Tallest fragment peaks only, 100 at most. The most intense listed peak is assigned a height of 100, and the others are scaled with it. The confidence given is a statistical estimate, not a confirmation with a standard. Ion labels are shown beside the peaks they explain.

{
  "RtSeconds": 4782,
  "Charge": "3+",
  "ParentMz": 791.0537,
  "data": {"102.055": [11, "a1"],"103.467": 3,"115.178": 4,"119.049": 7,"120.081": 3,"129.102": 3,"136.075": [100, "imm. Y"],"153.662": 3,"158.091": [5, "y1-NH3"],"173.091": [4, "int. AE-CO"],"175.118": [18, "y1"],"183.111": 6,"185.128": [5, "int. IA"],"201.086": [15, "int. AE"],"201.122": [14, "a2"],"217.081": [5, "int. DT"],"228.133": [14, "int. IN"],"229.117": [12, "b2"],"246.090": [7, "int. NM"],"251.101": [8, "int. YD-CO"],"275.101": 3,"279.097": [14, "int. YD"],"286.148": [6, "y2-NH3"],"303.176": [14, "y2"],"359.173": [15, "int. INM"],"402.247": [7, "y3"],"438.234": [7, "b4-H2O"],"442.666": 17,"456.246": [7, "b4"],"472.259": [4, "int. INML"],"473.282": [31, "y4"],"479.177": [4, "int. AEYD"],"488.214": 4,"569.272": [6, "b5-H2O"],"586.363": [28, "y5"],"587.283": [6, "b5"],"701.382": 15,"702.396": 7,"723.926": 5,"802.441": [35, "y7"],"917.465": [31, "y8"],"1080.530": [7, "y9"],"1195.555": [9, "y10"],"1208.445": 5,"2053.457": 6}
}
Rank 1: EVINMLIAEYDYDTDIAVQR [secure, 99%]
Modified residues: none | Chemical formula: C104H163N25O36S | Precursor mass error: -0.9 ppm | Share of listed intensity explained: 83% | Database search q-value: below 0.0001

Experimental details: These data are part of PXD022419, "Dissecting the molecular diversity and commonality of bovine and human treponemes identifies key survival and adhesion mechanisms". Recorded for this sample: material: cell pellet. Protease used: trypsin. Data acquired on Q Exactive.